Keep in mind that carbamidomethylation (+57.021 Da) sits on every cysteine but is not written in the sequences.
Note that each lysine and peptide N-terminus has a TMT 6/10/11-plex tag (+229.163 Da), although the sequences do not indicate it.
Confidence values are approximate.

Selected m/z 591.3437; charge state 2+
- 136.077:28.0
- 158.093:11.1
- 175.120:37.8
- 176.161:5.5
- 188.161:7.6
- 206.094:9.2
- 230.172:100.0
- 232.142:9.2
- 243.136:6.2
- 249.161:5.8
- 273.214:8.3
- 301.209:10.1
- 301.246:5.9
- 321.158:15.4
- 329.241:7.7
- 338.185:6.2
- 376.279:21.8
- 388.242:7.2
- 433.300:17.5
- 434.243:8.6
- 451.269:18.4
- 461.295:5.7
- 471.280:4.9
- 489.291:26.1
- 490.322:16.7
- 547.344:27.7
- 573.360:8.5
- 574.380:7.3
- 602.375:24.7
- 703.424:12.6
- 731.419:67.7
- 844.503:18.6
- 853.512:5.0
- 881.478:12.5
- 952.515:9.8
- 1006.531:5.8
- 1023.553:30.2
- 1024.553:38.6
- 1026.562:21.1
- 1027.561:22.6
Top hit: ASTLELYR
Match probability: 0.99
Precursor mass error: +6.2 ppm | Explained intensity: 61% | Bond coverage: 7 of 7 | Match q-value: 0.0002 | Protein: Binding-protein-dependent transport systems inner membrane component (Dhaf_2658, B8FW72) | Protein positions: 159-166 | Taxon: Desulfitobacterium hafniense | Residues the ladder does not order: none
Labelled peaks:
230.172 → intact tag
731.419 → b5
175.120 → y1
136.077 → Imm-Y
489.291 → b3
602.375 → b4
844.503 → b6
451.269 → y3
321.158 → y2-NH3
703.424 → a5
881.478 → y7
158.093 → y1-NH3
301.209 → b1
434.243 → y3-NH3
273.214 → a1
574.380 → a4
388.242 → b2
243.136 → int. LE
338.185 → y2
461.295 → a3
471.280 → b3-H2O

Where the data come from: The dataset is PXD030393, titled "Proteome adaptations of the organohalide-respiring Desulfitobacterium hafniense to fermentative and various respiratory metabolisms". Sample: Desulfitobacterium hafniense DCB-2. The digesting enzyme was trypsin. Setup: Orbitrap Fusion Lumos, HCD.